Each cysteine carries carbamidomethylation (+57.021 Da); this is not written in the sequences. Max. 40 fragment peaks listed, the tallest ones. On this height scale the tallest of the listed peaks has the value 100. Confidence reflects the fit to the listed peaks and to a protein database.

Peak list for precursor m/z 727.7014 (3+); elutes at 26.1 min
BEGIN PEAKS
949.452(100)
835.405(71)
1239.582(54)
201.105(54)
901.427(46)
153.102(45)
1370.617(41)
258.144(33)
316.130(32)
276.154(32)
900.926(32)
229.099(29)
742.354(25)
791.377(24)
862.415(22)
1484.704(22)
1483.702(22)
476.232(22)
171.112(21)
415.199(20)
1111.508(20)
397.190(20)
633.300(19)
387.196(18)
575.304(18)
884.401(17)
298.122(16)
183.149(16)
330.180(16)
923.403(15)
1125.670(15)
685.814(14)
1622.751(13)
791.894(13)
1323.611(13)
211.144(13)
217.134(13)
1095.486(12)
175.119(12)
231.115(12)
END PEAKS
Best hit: LGIPMSVLMGANIASEVAEEK with a sodium ion in place of a proton (+21.982 Da) (unlocalised)
Estimated confidence: 0.90
From protein: Glycerol-3-phosphate dehydrogenase [NAD(+)], cytoplasmic (Gpd1, P13707); Protein positions: 140-160; Precursor neutral mass: 2180.082 Da
Assignments: 276.154 y2, 476.232 y4, 575.304 y5, 884.401 y8, 1239.582 y12, 1370.617 y13, 685.814 y13(2+), 1483.702 y14, 742.354 y14(2+), 791.894 y15(2+), 835.405 y16(2+), 900.926 y17(2+), 949.452 y18(2+), 633.300 y18(3+), 171.112 b2, 258.144 y2-H2O, 153.102 b2-H2O, 183.149 int(IP-CO), 201.105 int(PM-CO), 211.144 int(IP), 229.099 int(PM), 298.122 int(PMS-H2O), 316.130 int(PMS), 415.199 int(PMSV), 901.427 y17(2+)+i, 1484.704 y14+i

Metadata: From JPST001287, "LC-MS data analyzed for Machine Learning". The biological material was derived from Mus musculus. The proteins had been digested by trypsin. Run on Q Exactive.